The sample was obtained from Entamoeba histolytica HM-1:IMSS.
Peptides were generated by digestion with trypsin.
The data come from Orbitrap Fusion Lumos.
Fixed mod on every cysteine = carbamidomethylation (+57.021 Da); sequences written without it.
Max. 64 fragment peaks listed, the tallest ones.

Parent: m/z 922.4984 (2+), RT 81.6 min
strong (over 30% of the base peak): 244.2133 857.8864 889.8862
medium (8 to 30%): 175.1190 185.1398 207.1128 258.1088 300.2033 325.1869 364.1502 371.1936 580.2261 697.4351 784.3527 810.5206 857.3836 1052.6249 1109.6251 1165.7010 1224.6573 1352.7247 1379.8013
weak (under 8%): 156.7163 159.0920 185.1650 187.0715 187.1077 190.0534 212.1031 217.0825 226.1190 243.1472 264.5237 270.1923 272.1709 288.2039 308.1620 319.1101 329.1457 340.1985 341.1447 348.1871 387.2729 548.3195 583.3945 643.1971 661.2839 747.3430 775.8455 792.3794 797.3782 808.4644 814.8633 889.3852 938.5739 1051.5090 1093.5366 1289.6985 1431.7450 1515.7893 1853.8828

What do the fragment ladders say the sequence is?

Precursor m/z 922.4984, charge 2+, neutral mass 1842.982 Da.

y series (read from the C-terminus; start 19.018, water plus a proton):
y1 175.1190: +156.1012 = R
y2 288.2039: +113.0849 = L/I
y3 387.2729: +99.0690 = V
y5 583.3945: +196.1216 = a gap that fits P + V (order open)
y6 697.4351: +114.0406 = N
y7 810.5206: +113.0855 = L/I
y8 938.5739: +128.0533 = Q
y9 1052.6249: +114.0510 = N
y10 1165.7010: +113.0761 = L/I
y12 1379.8013: +214.1003 = a gap that fits D + V (order open)
From the last y ion up to MH+: 464.19 = residues not identified by this step

With a proton (1.007) as the starting point, the b ladder from the N-terminus reads:
b2 217.0825: +216.0752 = a gap that fits D + T, or E + S (order open)
b? 580.2261: +363.1436 = residues not identified by this step
b? 792.3794: +212.1533 = a gap that fits L/I + V (order open)

The complement of y 1379.8013 lies 248.11 from b 217.0825: a gap that fits F + T (order open)
The complement of y 1379.8013 lies 115.03 from b 580.2261: D
The complement of y 1165.7010 lies 99.07 from b 580.2261: V

Together the steps give [216.0752 Da][248.11 Da]DVLNQLN[196.1216 Da]VLR, with each open stretch written as its mass. I and L are not distinguished.

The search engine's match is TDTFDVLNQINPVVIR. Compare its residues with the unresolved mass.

216.0752: TD, 216.075 by calculation
248.11: TF, 248.116 by calculation
196.1216: PV, 196.121 by calculation
Total: 1842.984 Da calculated, 1842.982 Da from the precursor.

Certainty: high
Ion assignments: 175.1190 = y1 | 217.0825 = b2 | 270.1923 = y2-H2O | 288.2039 = y2 | 325.1869 = int INP | 364.1502 = int DTF | 387.2729 = y3 | 580.2261 = b5 | 583.3945 = y5 | 661.2839 = b6-H2O | 697.4351 = y6 | 792.3794 = b7 | 810.5206 = y7 | 938.5739 = y8 | 1052.6249 = y9 | 1165.7010 = y10 | 1379.8013 = y12